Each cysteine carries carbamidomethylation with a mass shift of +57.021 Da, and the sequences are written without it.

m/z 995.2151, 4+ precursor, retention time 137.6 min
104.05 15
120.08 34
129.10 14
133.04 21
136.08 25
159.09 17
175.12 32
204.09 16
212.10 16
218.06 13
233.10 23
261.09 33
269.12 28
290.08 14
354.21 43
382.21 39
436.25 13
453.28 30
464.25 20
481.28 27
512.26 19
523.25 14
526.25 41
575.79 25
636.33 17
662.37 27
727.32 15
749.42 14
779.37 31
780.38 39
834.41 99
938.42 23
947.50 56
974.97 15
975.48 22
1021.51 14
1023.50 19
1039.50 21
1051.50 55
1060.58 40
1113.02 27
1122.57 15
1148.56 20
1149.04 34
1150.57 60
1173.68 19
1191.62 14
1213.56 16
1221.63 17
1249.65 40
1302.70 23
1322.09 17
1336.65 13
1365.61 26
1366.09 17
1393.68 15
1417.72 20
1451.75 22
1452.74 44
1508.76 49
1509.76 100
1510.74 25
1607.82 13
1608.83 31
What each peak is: 175.12 -> y1 +R, 662.37 -> y5, 834.41 -> y7 +GD, 947.50 -> y8 +I, 1060.58 -> y9 +L, 1173.68 -> y10 +L, 1302.70 -> y11 +E, 1417.72 -> y12 +D, 974.97 -> y16²⁺, 1039.50 -> y17²⁺ +E, 1113.02 -> y18²⁺ +F, 1148.56 -> y19²⁺ +A, 261.09 -> b2 +ME, 727.32 -> b5 +YFR, 938.42 -> b7 +PN, 1051.50 -> b8 +I, 526.25 -> b8²⁺, 1150.57 -> b9 +V, 575.79 -> b9²⁺, 1249.65 -> b10 +V, 1336.65 -> b11 +S, 1393.68 -> b12 +G, 233.10 -> a2, 1023.50 -> a8, 1122.57 -> a9, 212.10 -> internal PN, 218.06 -> internal GC, 290.08 -> internal CE, 104.05 -> immonium M, 120.08 -> immonium F, 133.04 -> immonium C(cam), 136.08 -> immonium Y, 159.09 -> immonium W, 975.48 -> y16²⁺+i
Top hit: MEYFRPNIVVSGCEAFEEDTWDELLIGDVEMKR
Confidence in the match: near certain
Molecular formula: C175H265N43O57S3; Monoisotopic mass: 3976.8322 Da; Matched intensity: 54%; Source protein: Mitochondrial amidoxime reducing component 2 (Mtarc2, Q922Q1); Protein positions: 235-267; Stretches of unproven order: M1-E2, Y3-R5, P6-N7, C13-E14, E18-W21, G27-D28, V29-K32

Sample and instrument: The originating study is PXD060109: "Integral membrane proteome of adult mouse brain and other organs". This one is from Mus musculus. Conditions of this sample: genotype: wild type; material: intestine; extract: integral membrane fraction (carbonate-extracted); time: adult. Protein cleavage by trypsin.